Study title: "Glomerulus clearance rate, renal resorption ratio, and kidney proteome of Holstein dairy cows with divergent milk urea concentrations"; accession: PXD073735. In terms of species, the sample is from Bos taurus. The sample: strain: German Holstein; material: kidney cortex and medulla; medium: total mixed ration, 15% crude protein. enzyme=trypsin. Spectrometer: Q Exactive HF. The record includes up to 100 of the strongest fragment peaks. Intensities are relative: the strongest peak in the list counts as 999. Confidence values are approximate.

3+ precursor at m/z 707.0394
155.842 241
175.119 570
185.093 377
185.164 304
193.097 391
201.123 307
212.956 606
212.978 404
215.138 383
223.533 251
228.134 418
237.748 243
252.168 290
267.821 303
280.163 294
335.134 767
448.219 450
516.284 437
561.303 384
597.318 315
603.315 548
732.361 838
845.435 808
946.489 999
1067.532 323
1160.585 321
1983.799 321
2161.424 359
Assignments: {"y8": 946.489, "y6": 732.361, "y7": 845.435, "b3": 335.134, "y1": 175.119, "y5": 603.315, "b4": 448.219, "internal NL": 228.134, "a2": 193.097, "b5": 561.303, "internal IT": 215.138, "internal PS": 185.093, "y10": 1160.585, "internal SI": 201.123}
Proposed peptides:
#1 GYNLLPSITDVTLENNLSR 99%
Modified residues: none; Elemental formula: C92H151N25O32; Theoretical neutral mass: 2118.0957 Da; Share of listed intensity explained: 62%; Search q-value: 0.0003; Protein match: Huntingtin (HTT, E1B8E7); Protein positions: 977-995